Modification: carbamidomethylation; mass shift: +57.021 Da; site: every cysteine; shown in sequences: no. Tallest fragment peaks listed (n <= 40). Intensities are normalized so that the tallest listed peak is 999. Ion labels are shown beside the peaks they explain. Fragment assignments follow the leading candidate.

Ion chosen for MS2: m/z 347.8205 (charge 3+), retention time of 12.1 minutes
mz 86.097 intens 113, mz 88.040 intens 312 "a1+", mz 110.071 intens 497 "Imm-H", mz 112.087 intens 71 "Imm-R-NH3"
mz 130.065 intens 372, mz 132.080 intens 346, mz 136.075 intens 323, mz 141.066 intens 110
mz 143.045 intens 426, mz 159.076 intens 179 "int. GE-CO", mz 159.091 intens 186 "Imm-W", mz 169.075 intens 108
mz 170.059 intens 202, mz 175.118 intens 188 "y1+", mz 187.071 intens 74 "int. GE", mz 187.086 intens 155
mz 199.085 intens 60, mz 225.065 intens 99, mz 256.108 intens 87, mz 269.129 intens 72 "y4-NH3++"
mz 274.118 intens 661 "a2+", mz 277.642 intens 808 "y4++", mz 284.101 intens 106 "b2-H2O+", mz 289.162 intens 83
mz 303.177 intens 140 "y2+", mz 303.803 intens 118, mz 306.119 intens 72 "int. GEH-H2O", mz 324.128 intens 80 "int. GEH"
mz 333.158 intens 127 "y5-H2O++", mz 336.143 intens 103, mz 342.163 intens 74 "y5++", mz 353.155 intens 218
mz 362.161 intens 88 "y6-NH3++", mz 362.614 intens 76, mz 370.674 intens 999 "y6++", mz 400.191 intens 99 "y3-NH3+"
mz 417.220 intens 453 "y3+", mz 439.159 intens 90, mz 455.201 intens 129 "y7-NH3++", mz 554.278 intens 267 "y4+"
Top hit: DWGEHNQR [99%]
Theoretical neutral mass: 1040.4424 Da | Share of listed intensity explained: 65% | Protein match: Scaffold attachment factor B2 (SAFB2, Q14151) | Location: 846-853 | Observed mass: 1040.440 Da

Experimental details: The sample derives from Homo sapiens. Sample details: strain: K562; treatment: none (nuclear proteome); extract: nuclear extract, FASP digest; method: label-free, SAX fractionation; fraction: SAX pH 8. The protease here was trypsin. Fragmentation was done with HCD.